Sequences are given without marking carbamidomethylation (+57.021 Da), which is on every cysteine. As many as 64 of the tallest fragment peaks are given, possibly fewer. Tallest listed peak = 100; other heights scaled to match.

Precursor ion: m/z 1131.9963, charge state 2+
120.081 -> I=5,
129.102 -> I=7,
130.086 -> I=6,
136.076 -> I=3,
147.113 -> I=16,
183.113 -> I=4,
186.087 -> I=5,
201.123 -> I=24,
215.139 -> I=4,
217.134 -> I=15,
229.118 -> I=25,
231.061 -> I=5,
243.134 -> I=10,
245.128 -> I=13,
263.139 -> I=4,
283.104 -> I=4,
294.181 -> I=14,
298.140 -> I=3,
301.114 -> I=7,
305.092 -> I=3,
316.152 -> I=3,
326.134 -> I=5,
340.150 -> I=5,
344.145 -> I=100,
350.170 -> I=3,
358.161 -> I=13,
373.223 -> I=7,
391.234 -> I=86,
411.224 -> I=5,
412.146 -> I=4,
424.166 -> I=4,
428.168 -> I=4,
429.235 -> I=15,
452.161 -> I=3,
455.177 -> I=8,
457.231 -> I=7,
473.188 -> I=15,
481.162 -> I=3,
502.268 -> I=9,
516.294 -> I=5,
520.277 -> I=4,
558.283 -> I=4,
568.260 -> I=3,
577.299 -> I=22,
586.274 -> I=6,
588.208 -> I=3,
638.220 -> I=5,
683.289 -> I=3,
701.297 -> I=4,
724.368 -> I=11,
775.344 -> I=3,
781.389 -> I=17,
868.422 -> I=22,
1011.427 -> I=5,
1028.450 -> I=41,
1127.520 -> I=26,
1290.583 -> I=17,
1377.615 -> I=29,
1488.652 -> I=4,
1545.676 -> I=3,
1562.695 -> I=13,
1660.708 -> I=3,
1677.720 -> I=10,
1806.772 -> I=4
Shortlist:
* LDDLEDGQSYVCSGFGEPFK: 0.99
Modified residues: only the fixed ones | Molecular formula: C99H143N23O36S | Error: -0.3 ppm | Explained intensity: 92% | Cleavages seen: 17 of 19 | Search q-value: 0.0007 | Residues whose order the peaks leave open: L1-D2, G7-Q8
Fragment assignments: 120.081 Imm-F; 129.102 y(1)-H2O; 130.086 y(1)-NH3; 136.076 Imm-Y; 147.113 y(1); 186.087 internal GQ; 201.123 a(2); 215.139 internal LE-CO; 217.134 internal PF-CO; 229.118 b(2); 231.061 internal DD; 243.134 internal LE; 245.128 internal PF; 263.139 internal YV; 294.181 y(2); 301.114 internal DGQ; 305.092 internal CSG; 316.152 a(3); 326.134 b(3)-H2O; 340.150 internal DLE-H2O; 344.145 b(3); 350.170 internal SYV; 358.161 internal DLE; 373.223 y(3)-H2O; 391.234 y(3); 429.235 a(4); 452.161 internal CSGF; 457.231 b(4); 473.188 internal DDLE; 502.268 y(4)-H2O; 520.277 y(4); 568.260 b(5)-H2O; 577.299 y(5); 586.274 b(5); 683.289 b(6)-H2O; 701.297 b(6); 724.368 y(6); 781.389 y(7); 868.422 y(8); 1011.427 y(9)-NH3; 1028.450 y(9); 1127.520 y(10); 1290.583 y(11); 1377.615 y(12); 1488.652 y(13)-NH3; 1545.676 y(14)-NH3; 1562.695 y(14); 1660.708 y(15)-NH3; 1677.720 y(15); 1806.772 y(16)

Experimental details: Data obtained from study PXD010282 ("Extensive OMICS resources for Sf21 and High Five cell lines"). The study's record names Spodoptera frugiperda and Trichoplusia ni. Conditions of this sample: strain: Sf21; material: cells; extract: tryptic peptides, high pH reversed-phase prefractionated; method: MaxQuant Andromeda peak list, HCD FTMS. Enzyme: trypsin. Multiply charged fragments may be listed at their singly charged m/z, since the data were charge-deconvoluted.